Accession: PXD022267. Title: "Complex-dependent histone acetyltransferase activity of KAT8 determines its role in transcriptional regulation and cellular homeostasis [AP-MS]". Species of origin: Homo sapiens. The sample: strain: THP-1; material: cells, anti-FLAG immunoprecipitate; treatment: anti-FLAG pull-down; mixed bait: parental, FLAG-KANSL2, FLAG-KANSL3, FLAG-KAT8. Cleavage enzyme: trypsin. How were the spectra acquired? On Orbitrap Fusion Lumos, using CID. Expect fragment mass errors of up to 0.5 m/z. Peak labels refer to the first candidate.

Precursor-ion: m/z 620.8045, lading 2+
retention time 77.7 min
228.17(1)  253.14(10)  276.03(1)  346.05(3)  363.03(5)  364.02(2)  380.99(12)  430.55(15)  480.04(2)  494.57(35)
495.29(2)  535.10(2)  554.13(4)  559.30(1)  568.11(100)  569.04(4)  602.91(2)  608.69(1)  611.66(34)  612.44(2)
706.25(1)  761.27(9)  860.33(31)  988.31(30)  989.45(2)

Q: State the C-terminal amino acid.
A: Serine, S.

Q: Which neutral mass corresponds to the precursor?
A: The value is 1239.594 Da, the product of (m/z − 1.00728) and 2.

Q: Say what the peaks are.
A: y2 +FS = 253.14, y3 +Q = 380.99, y4 +V = 480.04, b2 +(+304.21)-DD = 535.10, b4 +PE = 761.27, b5 +V = 860.33, b6 +Q = 988.31, y3-H2O = 363.03, parent-H2O++ = 611.66, b6 13C = 989.45

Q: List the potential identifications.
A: (+304.21)-DDPEVQFS
Certainty: 99%

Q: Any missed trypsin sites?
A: Zero missed sites.

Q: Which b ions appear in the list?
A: b2, b4, b5 and b6.

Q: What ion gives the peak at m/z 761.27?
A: m/z 761.27 is due to b4, that is, the first 4 residues (DDPE), charge 1+.